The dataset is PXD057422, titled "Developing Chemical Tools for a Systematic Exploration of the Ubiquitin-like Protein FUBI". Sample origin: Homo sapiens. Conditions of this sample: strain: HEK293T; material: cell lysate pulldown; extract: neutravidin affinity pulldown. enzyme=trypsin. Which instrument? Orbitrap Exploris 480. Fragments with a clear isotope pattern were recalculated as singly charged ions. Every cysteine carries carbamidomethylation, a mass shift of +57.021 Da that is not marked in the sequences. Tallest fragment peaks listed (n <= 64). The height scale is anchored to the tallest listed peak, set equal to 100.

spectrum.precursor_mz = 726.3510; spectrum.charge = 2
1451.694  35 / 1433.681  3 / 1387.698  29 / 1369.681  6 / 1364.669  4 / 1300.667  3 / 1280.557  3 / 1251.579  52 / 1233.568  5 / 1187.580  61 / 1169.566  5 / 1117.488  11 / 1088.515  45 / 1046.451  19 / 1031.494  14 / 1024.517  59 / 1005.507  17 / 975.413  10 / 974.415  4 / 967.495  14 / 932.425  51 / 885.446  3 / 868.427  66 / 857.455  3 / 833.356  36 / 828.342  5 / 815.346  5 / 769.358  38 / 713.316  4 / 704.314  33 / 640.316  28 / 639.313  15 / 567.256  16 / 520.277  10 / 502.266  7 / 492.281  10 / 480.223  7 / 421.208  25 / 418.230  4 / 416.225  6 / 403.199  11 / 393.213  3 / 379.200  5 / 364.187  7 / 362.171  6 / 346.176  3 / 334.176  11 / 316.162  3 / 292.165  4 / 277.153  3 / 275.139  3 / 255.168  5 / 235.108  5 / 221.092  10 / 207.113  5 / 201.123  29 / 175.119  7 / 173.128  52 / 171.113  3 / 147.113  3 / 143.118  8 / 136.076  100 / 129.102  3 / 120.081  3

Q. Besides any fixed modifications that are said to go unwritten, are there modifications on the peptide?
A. Yes. On the peptide: oxidation on M12.

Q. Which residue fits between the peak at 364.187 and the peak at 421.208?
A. The residue matching the gap of 57.021 is glycine (G), residue mass 57.021.

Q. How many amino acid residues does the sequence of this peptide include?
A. Its length is 13 residues.

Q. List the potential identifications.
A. SLYGVVEHSGTM[Oxidation]R 0.99

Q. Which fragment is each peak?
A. 136.076 (Y immonium), 173.128 (a(2)+), 175.119 (y(1)+), 201.123 (b(2)+), 221.092 (int(YG)), 277.153 (int(LY)), 334.176 (int(LYG)), 346.176 (b(3)-H2O+), 364.187 (b(3)+), 393.213 (a(4)+), 403.199 (b(4)-H2O+), 416.225 (y(4)-CH4SO+), 421.208 (b(4)+), 480.223 (y(4)+), 492.281 (a(5)+), 502.266 (b(5)-H2O+), 520.277 (b(5)+), 567.256 (y(5)+), 640.316 (y(6)-CH4SO+), 704.314 (y(6)+), 769.358 (y(7)-CH4SO+), 815.346 (y(7)-H2O+), 833.356 (y(7)+), 857.455 (a(8)+), 868.427 (y(8)-CH4SO+), 885.446 (b(8)+), 932.425 (y(8)+), 967.495 (y(9)-CH4SO+), 1024.517 (y(10)-CH4SO+), 1031.494 (y(9)+), 1088.515 (y(10)+), 1187.580 (y(11)-CH4SO+), 1233.568 (y(11)-H2O+), 1251.579 (y(11)+), 1300.667 (y(12)-CH4SO+), 1364.669 (y(12)+), 1451.694 (prec+)

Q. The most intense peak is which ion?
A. What appears at m/z 136.076 is Y immonium, namely the immonium ion of tyrosine.